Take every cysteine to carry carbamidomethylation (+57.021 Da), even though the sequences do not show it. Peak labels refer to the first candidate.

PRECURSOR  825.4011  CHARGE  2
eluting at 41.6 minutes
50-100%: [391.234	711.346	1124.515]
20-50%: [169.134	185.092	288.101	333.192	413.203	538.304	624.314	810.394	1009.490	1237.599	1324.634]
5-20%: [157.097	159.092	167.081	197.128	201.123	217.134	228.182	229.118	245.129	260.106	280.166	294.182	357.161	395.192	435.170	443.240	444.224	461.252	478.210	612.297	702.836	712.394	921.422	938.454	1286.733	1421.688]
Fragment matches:
333.192 → y2
461.252 → y3
624.314 → y4
810.394 → y5
938.454 → y6
1009.490 → y7
1124.515 → y8
1237.599 → y9
1324.634 → y10
1421.688 → y11
711.346 → y11^2+
229.118 → b2
413.203 → b4
443.240 → y3-H2O
444.224 → y3-NH3
921.422 → y6-NH3
702.836 → y11-NH3^2+
395.192 → b4-H2O
201.123 → a2
157.097 → PS-CO internal
167.081 → PS-H2O internal
185.092 → PS internal
478.210 → QWY internal
612.297 → PSLDAQ internal
159.092 → imm. W
Plausible peptides:
1) LDPSLDAQWYQWK	secure
Modifications: none
Molecular formula: C78H108N18O22
Precursor neutral mass: 1648.788 Da
Stretches of unproven order: L1-D2, W12-K13

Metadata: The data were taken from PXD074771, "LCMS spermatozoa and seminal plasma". organism=Equus caballus. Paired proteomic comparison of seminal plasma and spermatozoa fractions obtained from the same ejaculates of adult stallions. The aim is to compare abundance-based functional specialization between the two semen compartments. The proteins were cleaved with trypsin. Acquisition: HCD on Q Exactive HF.